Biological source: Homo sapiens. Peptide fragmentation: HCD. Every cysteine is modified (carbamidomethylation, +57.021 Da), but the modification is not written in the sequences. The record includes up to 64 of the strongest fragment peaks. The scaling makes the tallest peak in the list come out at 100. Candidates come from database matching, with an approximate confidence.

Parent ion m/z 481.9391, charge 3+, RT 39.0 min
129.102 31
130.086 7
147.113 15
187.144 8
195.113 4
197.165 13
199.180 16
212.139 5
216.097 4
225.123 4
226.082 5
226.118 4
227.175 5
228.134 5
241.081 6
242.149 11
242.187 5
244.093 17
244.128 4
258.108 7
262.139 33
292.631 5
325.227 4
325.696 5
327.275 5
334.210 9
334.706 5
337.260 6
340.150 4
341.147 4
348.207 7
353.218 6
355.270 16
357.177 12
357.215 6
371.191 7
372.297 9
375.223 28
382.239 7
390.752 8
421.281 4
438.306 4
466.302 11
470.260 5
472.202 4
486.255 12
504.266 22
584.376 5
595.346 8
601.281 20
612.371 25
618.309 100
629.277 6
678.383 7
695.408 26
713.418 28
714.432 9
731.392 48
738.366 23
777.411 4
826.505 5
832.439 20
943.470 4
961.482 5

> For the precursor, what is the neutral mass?
1442.795 Da [(m/z − 1.00728) × 3].

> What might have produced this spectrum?
KILQETLNELDK [99%]

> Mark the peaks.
{"618.31": "y5", "731.39": "y6", "262.14": "y2", "129.10": "y1-H2O", "375.22": "y3", "713.42": "b6", "695.41": "b6-H2O", "612.37": "b5", "504.27": "y4", "601.28": "y5-NH3", "832.44": "y7", "244.09": "int NE", "355.27": "b3", "199.18": "int IL-CO", "147.11": "y1", "357.18": "int LNE", "486.26": "y4-H2O", "466.30": "b4-NH3", "242.15": "int LQ", "595.35": "b5-NH3", "371.19": "int LQE", "130.09": "y1-NH3", "348.21": "b6-H2O++", "258.11": "int QE", "357.22": "b6++", "337.26": "b3-H2O", "228.13": "int LN", "584.38": "a5", "470.26": "int LNEL", "826.51": "b7", "961.48": "y8", "242.19": "b2", "227.18": "int IL", "327.28": "a3", "226.08": "int NE-H2O", "216.10": "int NE-CO", "472.20": "int NELD", "244.13": "y2-H2O", "943.47": "y8-H2O"}

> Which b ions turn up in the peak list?
b2, b3, b5, b6 and b7.

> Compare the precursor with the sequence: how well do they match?
Calculated m/z 481.9400 implies an error of -1.8 ppm.

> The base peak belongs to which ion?
The ion y5 accounts for m/z 618.309: the last 5 residues (NELDK), charge 1+.

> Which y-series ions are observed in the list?
y1, y2, y3, y4, y5, y6, y7 and y8.